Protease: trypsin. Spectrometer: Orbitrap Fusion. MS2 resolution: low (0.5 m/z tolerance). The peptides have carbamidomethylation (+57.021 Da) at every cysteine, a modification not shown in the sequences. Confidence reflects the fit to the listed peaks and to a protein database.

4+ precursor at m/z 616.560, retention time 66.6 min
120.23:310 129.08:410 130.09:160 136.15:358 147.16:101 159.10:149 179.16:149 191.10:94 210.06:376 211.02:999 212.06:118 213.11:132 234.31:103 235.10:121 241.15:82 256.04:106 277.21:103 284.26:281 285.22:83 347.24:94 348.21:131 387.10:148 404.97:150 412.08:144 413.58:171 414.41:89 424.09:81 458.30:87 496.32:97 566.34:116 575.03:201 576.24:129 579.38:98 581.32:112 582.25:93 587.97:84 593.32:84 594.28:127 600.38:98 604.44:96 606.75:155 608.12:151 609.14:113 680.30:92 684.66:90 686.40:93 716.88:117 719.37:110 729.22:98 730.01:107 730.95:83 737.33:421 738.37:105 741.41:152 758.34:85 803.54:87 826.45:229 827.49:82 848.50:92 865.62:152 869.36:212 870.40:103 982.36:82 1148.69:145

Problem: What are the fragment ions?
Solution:
- 147.16: y1 +K
- 234.31: y2 +S
- 579.38: y5 +MTL
- 680.30: y6 +T
- 737.33: y7 +G
- 865.62: y8 +Q
- 1148.69: y10 +PW
- 575.03: y10(2+)
- 594.28: b5
- 869.36: b7 +FQ
- 982.36: b8 +I
- 129.08: y1-H2O
- 719.37: y7-H2O
- 848.50: y8-NH3
- 347.24: y3 or b3
- 741.41: b6 or y13(2+)
- 120.23: Imm-F
- 136.15: Imm-Y
- 159.10: Imm-W
- 738.37: y7 isotope
- 870.40: b7 isotope

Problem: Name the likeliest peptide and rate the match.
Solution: KAFCSFQIYAVPWQGTMTLSK
Assignment confidence: 99%

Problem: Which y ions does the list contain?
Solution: y1, y2, y5, y6, y7, y8 and y10.

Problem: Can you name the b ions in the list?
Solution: b5, b7 and b8.

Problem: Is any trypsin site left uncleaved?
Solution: 1, after K1.

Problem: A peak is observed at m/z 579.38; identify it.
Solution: mz=579.38; ion=y5; description=the last 5 residues (MTLSK), charge 1+